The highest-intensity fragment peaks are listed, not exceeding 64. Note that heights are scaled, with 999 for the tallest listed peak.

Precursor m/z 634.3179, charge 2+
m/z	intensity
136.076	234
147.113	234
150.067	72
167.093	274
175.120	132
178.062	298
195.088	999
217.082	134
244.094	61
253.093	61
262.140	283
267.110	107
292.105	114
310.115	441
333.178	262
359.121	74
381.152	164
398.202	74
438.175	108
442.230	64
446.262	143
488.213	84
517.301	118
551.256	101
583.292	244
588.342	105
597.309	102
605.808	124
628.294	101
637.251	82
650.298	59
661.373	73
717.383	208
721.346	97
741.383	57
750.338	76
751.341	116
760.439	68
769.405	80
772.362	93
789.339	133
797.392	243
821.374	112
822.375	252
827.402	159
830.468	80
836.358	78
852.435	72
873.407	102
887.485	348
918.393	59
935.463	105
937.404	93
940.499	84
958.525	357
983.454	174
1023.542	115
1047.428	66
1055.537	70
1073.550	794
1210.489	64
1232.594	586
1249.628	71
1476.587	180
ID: GHDAGIEAALADK (confidence 99%)
Mods: none
Backbone bonds with an ion: 12 of 12
From protein: Xaa-Pro aminopeptidase (pepPI, A0ABY3Z1R9)
Location: 187-199
Organism: Streptomyces rimosus
Precursor neutral mass: 1266.621 Da
Residues whose order the peaks leave open: none
Peaks accounted for:
147.113	y1
167.093	a2
195.088	b2
244.094	int. DAG
253.093	int. HD
262.140	y2
292.105	b3-H2O
310.115	b3
333.178	y3
381.152	b4
438.175	b5
446.262	y4
517.301	y5
551.256	b6
588.342	y6
605.808	y12(2+)
717.383	y7
751.341	b8
822.375	b9
830.468	y8
887.485	y9
935.463	b10
958.525	y10
1055.537	y11-H2O
1073.550	y11

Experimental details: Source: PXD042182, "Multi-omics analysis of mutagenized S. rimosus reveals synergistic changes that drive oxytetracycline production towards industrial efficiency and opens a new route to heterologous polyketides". Taxonomy: Streptomyces rimosus subsp. rimosus. Recorded for this sample: material: cells. Enzyme: trypsin. Source instrument: Q Exactive HF. The peak lists were processed by MaxQuant, which moves fragments of known charge to their 1+ m/z.